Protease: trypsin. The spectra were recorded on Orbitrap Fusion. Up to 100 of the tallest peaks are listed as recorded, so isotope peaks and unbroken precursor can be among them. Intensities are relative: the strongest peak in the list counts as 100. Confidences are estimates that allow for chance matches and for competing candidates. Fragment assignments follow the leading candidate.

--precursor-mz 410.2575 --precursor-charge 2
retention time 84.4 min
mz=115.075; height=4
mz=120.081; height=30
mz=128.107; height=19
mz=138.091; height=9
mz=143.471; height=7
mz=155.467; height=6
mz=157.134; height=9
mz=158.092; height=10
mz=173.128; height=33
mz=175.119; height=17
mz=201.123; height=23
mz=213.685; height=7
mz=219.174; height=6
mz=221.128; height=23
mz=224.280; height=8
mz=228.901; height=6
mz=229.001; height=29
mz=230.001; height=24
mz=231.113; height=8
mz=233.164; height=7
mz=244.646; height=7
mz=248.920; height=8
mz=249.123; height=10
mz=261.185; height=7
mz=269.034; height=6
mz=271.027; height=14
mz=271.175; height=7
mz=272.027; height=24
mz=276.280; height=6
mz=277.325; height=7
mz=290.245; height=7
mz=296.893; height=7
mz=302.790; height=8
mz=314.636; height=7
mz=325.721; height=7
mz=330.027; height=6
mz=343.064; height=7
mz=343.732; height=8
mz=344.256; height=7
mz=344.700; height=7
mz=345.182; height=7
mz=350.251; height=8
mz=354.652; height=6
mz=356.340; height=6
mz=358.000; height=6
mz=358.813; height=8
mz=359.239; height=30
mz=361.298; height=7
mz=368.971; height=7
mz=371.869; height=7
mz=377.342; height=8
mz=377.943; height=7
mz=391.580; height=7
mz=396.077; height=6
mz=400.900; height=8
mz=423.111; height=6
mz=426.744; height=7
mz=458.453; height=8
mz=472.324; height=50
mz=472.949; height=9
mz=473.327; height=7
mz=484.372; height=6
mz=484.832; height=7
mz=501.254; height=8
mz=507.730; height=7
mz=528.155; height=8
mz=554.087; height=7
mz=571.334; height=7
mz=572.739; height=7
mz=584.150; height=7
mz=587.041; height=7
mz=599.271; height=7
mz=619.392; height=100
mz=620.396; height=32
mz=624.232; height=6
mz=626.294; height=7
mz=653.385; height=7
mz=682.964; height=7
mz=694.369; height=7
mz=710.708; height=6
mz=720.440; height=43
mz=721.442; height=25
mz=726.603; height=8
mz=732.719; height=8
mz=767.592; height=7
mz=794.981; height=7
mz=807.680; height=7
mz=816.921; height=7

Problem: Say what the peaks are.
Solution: y1 +R = 175.12, y3 +AL = 359.24, y4 +L = 472.32, y5 +F = 619.39, y6 +T = 720.44, b2 +VT = 201.12, y1-NH3 = 158.09, y2-NH3 = 271.18, a2 = 173.13, immonium F = 120.08, y4 13C = 473.33, y5 13C = 620.40, y6 13C = 721.44

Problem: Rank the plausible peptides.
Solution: VTFLALR
P(correct): 0.99